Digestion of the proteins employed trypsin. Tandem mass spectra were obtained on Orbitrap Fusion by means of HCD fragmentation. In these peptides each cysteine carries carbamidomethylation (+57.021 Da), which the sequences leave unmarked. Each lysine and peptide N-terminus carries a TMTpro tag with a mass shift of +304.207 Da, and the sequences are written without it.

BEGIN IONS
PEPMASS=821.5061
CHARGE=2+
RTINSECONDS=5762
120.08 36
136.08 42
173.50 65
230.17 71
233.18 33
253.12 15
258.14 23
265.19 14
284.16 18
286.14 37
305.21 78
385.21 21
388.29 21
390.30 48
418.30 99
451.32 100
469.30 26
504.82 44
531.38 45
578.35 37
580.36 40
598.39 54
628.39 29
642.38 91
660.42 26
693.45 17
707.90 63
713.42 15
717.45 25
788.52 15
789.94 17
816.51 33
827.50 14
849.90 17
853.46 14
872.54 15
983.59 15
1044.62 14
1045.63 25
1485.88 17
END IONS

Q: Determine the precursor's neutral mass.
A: 1640.998 Da, from (m/z − 1.00728) × 2.

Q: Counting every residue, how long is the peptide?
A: Peptide length = 9 residues.

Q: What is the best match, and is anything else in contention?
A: LIEGVLDFK
Reliability: firm, 99%

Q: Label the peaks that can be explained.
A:
  451.32 y1+
  418.30 b1+
  305.21 whole tag
  598.39 y2+
  390.30 a1+
  531.38 b2+
  286.14 internal EGV
  120.08 F immonium
  816.51 b5+
  660.42 b3+
  717.45 b4+
  385.21 internal GVLD
  788.52 a5+
  713.42 y3+
  1044.62 b7+

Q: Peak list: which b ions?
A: b1, b2, b3, b4, b5 and b7.